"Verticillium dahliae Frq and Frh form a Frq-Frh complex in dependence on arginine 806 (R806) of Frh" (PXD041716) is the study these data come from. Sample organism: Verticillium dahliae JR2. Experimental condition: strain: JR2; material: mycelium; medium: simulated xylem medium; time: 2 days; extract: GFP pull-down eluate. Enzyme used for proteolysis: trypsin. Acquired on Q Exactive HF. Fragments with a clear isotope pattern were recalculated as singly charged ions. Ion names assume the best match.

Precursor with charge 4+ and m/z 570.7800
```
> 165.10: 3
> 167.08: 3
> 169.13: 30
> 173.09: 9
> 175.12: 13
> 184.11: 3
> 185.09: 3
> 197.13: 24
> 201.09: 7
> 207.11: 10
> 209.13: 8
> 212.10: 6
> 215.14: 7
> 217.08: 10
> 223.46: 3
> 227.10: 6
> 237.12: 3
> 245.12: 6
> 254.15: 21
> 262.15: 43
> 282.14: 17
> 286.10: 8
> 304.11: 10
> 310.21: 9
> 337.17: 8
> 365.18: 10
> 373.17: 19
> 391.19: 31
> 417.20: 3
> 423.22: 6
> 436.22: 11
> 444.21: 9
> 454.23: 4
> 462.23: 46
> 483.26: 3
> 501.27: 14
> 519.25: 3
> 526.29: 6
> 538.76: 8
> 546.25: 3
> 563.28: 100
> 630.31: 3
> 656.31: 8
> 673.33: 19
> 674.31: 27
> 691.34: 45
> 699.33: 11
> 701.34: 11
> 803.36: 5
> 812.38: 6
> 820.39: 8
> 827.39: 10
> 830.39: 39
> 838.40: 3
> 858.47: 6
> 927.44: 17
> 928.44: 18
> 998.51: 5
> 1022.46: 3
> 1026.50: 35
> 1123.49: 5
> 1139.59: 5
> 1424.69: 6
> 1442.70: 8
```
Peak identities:
- 175.12: y1
- 262.15: y2
- 391.19: y3
- 462.23: y4
- 563.28: y5
- 282.14: y5²⁺
- 691.34: y6
- 838.40: y7
- 538.76: y19⁴⁺
- 501.27: b4
- 630.31: b5
- 701.34: b6
- 830.39: b7
- 927.44: b8
- 1026.50: b9
- 1139.59: b10
- 1442.70: b13
- 245.12: y2-NH3
- 546.25: y5-NH3
- 673.33: y6-H2O
- 674.31: y6-NH3
- 337.17: y6-H2O²⁺
- 820.39: y7-H2O
- 1022.46: y9-H2O
- 1123.49: y10-H2O
- 483.26: b4-H2O
- 812.38: b7-H2O
- 1424.69: b13-H2O
- 998.51: a9
- 169.13: int(PV-CO)
- 173.09: int(TA)
- 197.13: int(PV)
- 201.09: int(EA)
- 215.14: int(LT)
- 217.08: int(TD)
- 227.10: int(EP)
- 286.10: int(TDS-H2O)
- 304.11: int(TDS)
- 310.21: int(PVL)
- 373.17: int(KDE)
- 417.20: int(LTDS)
- 526.29: int(PVLTD)
- 928.44: b8 isotope
Top candidate: KKDEEAEPVLTDSFQTAESR, high
PTMs: none
Monoisotopic mass: 2279.0917 Da
Mass error: -0.4 ppm
Matched intensity: 83%
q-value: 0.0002
Precursor neutral mass: 2279.091 Da
Order not fixed by the main ion series: K2-E4, T11-S13